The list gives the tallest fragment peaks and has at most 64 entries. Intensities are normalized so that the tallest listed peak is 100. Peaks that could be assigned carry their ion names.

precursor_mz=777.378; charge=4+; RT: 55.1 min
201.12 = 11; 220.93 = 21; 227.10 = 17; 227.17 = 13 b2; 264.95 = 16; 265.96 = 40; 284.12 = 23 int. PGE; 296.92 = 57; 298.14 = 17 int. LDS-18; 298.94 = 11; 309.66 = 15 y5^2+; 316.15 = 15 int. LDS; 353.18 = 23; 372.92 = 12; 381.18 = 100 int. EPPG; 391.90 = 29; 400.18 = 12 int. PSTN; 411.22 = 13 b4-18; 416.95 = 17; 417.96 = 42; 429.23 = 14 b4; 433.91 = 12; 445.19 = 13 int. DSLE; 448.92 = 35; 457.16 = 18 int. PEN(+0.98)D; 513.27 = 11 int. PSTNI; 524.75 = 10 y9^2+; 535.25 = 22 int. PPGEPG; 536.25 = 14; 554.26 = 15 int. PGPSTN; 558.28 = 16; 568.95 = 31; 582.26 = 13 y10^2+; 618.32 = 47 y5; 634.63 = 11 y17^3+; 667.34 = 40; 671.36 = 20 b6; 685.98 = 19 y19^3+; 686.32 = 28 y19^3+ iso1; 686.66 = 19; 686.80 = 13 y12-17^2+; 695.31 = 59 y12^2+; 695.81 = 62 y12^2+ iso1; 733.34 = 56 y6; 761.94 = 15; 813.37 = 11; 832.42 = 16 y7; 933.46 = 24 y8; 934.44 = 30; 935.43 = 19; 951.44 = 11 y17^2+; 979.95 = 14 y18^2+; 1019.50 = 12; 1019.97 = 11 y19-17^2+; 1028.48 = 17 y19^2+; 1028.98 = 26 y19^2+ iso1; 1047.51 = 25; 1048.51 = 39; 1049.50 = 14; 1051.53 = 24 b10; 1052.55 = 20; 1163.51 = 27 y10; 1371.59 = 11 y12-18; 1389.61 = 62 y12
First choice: LLDSLEPPGEPGPSTNIPEN(+0.98)DTVDGREEK
ID confidence: 90%
Bond coverage: 13 of 28; From protein: Protein TFG (TFG, Q92734); Residues: 119-147; Measured neutral mass: 3105.483 Da

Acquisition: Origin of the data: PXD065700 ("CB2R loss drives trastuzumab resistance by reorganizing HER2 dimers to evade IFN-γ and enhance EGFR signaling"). The sample was prepared from Homo sapiens. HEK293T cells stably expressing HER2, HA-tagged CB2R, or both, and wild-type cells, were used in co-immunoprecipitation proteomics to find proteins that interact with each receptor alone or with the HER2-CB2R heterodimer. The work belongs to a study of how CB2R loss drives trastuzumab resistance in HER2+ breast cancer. Recorded for this sample: strain: HEK293T; material: cells; genotype: wild type. Proteins were cut into peptides with trypsin. The measurements used Q Exactive as the mass spectrometer and HCD for fragmentation.